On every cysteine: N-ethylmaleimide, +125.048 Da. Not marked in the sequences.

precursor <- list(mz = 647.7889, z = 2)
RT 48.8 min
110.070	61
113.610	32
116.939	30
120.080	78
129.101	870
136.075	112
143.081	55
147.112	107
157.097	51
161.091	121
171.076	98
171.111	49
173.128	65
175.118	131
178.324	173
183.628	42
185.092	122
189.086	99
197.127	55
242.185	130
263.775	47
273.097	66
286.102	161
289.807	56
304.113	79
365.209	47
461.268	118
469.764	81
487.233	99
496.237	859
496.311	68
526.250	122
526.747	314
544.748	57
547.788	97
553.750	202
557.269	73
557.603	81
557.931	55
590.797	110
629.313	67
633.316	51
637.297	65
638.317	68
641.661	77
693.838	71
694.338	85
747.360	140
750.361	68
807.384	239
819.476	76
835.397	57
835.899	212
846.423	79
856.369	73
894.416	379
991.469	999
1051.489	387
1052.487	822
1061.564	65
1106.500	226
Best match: TSDPSGTCFVR, probability 99%
Precursor mass error: -2.1 ppm | Intensity explained: 42% | Bonds covered: 6 of 10 | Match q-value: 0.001 | Neutral mass: 1293.563 Da
Explained peaks:
110.070	61 "none"
113.610	32 "none"
116.939	30 "none"
120.080	78 "imm. F"
129.101	870 "none"
136.075	112 "none"
143.081	55 "none"
147.112	107 "none"
157.097	51 "internal-PS-CO"
161.091	121 "a2"
171.076	98 "b2-H2O"
171.111	49 "none"
173.128	65 "none"
175.118	131 "y1"
178.324	173 "none"
183.628	42 "none"
185.092	122 "internal-PS"
189.086	99 "b2"
197.127	55 "none"
242.185	130 "none"
263.775	47 "none"
273.097	66 "none"
286.102	161 "b3-H2O"
289.807	56 "none"
304.113	79 "b3"
365.209	47 "none"
461.268	118 "none"
469.764	81 "none"
487.233	99 "y8-H2O²⁺"
496.237	859 "y8²⁺"
496.311	68 "none"
526.250	122 "none"
526.747	314 "none"
544.748	57 "y9-H2O²⁺"
547.788	97 "none"
553.750	202 "y9²⁺"
557.269	73 "none"
557.603	81 "none"
557.931	55 "none"
590.797	110 "none"
629.313	67 "none"
633.316	51 "none"
637.297	65 "none"
638.317	68 "none"
641.661	77 "none"
693.838	71 "none"
694.338	85 "none"
747.360	140 "none"
750.361	68 "y5"
807.384	239 "y6"
819.476	76 "none"
835.397	57 "none"
835.899	212 "none"
846.423	79 "none"
856.369	73 "none"
894.416	379 "y7"
991.469	999 "y8"
1051.489	387 "none"
1052.487	822 "none"
1061.564	65 "none"
1106.500	226 "y9"

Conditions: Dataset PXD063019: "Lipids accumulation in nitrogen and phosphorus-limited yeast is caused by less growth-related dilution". Species in the dataset: Yarrowia lipolytica and Rhodotorula toruloides. Recorded for this sample: strain: IFO0880; material: cells; method: label-free data-dependent acquisition, Orbitrap Fusion Lumos. Cleaved with trypsin. Spectra were acquired by HCD fragmentation.